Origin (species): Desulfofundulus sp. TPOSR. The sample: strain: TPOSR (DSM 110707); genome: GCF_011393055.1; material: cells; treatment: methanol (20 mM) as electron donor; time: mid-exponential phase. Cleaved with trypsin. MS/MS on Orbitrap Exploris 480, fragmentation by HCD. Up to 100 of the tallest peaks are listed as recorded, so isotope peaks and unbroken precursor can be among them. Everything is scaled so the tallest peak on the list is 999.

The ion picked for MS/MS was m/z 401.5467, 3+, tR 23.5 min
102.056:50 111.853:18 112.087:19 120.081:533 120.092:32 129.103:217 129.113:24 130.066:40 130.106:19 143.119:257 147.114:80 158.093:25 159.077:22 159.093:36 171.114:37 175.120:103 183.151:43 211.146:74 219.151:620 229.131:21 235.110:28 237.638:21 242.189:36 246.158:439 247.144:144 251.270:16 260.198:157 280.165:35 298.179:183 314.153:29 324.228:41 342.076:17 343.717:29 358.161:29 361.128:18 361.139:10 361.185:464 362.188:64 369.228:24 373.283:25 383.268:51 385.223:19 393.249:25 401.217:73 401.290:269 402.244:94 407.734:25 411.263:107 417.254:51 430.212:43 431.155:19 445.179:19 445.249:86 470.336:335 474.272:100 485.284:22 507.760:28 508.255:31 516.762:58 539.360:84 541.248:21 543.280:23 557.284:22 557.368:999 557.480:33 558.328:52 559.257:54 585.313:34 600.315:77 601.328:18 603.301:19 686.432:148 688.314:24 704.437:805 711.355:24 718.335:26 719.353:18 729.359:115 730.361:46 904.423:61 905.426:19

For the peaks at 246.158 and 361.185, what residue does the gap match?
A difference of 115.027 is observed; it matches aspartate (D), residue mass 115.027.

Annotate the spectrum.
175.120 y1 +R, 246.158 y2 +A, 361.185 y3 +D, 474.272 y4 +I, 237.638 y4++, 718.335 y6 +DE, 904.423 y7 +W, 516.762 y8++ +K, 171.114 b2 +GL, 485.284 b4 +KW, 600.315 b5 +D, 729.359 b6 +E, 158.093 y1-NH3, 229.131 y2-NH3, 585.313 y5-H2O, 507.760 y8-H2O++, 508.255 y8-NH3++, 711.355 b6-H2O, 143.119 a2, 358.161 internal DEI, 430.212 internal KWD, 559.257 internal KWDE, 102.056 Imm-E, 112.087 Imm-R-NH3, 129.113 Imm-R, 159.093 Imm-W, 362.188 y3 isotope, 730.361 b6 isotope, 905.426 y7 isotope

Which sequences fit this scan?
GLKWDEIDAR
Chance of being right: 99%